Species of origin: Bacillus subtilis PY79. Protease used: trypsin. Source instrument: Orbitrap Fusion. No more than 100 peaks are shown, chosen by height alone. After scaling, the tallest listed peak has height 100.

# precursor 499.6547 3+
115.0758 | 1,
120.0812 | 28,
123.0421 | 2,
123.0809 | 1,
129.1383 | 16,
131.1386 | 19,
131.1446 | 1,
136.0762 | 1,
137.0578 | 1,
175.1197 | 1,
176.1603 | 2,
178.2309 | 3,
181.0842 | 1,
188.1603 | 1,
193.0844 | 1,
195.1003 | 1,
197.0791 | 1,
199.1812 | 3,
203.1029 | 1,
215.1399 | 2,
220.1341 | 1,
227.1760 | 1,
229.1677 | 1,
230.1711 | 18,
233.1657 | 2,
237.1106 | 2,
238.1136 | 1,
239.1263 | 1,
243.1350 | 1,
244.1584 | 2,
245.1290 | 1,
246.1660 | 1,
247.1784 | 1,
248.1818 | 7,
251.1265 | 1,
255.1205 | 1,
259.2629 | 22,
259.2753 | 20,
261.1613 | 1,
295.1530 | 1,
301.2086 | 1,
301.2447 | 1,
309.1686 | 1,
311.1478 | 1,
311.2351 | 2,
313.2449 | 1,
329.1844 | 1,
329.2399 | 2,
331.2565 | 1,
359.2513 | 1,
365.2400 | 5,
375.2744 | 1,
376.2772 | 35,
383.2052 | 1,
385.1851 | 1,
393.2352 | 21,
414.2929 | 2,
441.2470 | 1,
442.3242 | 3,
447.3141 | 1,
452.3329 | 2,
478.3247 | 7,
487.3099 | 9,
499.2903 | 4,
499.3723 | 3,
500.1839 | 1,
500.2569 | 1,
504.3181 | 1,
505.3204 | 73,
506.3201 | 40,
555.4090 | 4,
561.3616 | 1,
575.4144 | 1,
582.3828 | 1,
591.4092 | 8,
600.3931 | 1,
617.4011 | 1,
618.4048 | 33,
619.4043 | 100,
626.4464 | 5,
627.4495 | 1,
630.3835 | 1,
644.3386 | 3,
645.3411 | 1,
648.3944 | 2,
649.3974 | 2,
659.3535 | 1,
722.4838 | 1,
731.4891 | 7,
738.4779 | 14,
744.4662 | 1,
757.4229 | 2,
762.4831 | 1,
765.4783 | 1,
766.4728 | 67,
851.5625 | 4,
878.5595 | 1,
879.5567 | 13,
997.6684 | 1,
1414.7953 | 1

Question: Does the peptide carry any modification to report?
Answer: Yes, the following: a TMT 6/10/11-plex tag on the N-terminus and a TMT 6/10/11-plex tag on K8.

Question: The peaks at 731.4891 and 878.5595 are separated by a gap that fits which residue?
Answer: A gap of 147.0704 fits phenylalanine (F), residue mass 147.0684.

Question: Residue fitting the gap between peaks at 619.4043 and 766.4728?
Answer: Here the gap is 147.0685, a match for phenylalanine (F) with its residue mass of 147.0684.

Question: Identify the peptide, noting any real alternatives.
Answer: {"(tmt)-YLLFLLEK(tmt)": "99%"}

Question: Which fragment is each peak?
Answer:
- y(1), 376.2772
- y(2), 505.3204
- y(3), 618.4048
- y(4), 731.4891
- y(5), 878.5595
- b(1), 393.2352
- b(3), 619.4043
- b(4), 766.4728
- b(5), 879.5567
- y(1)-NH3, 359.2513
- y(2)-H2O, 487.3099
- y(2)-H2O^2+, 244.1584
- y(3)-H2O, 600.3931
- a(1), 365.2400
- a(2), 478.3247
- a(3), 591.4092
- a(4), 738.4779
- a(5), 851.5625
- internal-LL-CO, 199.1812
- internal-LE-CO, 215.1399
- internal-LL, 227.1760
- internal-LF-CO, 233.1657
- internal-LE, 243.1350
- internal-LF, 261.1613
- F immonium, 120.0812
- Y immonium, 136.0762
- cleaved tag, 230.1711
- reporter ion, 129.1383
- reporter ion, 131.1386
- reporter ion, 131.1446
- y(2) M+1, 506.3201

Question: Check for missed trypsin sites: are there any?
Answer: There are none.

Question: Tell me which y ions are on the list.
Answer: y1, y2, y3, y4 and y5.